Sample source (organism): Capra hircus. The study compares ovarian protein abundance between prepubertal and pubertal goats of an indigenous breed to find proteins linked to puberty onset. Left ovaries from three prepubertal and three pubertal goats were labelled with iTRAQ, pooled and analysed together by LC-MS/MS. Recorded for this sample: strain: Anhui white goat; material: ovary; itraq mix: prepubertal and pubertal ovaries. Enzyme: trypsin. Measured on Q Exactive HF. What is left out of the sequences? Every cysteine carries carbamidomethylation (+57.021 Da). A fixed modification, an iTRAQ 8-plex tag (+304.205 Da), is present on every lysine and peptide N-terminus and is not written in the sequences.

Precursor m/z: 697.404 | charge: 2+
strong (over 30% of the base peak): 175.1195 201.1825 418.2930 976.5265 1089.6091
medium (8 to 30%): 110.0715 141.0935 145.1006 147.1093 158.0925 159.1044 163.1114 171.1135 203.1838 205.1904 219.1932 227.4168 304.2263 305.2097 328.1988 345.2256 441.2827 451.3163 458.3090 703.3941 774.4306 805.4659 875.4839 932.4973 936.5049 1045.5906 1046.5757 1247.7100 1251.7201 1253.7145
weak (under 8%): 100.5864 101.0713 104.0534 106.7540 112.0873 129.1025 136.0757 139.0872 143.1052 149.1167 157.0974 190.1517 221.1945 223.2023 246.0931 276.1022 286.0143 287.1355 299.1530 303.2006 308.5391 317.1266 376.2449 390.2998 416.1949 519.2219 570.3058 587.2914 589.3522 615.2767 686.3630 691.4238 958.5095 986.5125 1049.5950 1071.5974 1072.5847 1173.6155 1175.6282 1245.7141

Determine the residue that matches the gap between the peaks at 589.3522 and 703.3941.
The distance between the peaks is 114.0419, which fits the residue mass of asparagine (N), 114.0429.

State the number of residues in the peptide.
The peptide is 10 residues long.

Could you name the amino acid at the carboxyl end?
Arginine, symbol R.

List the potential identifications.
ITTANMLGIR (99%)

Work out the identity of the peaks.
immonium M 104.0534, immonium R-NH3 112.0873, y1-NH3 158.0925, int LG 171.1135, y1 175.1195, int NM 246.0931, int TAN 287.1355, int ANM 317.1266, y3-NH3 328.1988, y3 345.2256, a1 390.2998, int NMLG 416.1949, b1 418.2930, y4-NH3 441.2827, y4 458.3090, y5 589.3522, y6-NH3 686.3630, b4 691.4238, y6 703.3941, y7 774.4306, b5 805.4659, y8 875.4839, b6 936.5049, y9-H2O 958.5095, y9 976.5265, b7 1049.5950, b8-NH3 1089.6091

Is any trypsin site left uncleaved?
The peptide contains none.

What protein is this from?
Large ribosomal subunit protein uL16m (MRPL16, A0A8C2RVK9), residues 221 to 230.

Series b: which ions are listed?
b1, b4, b5, b6 and b7.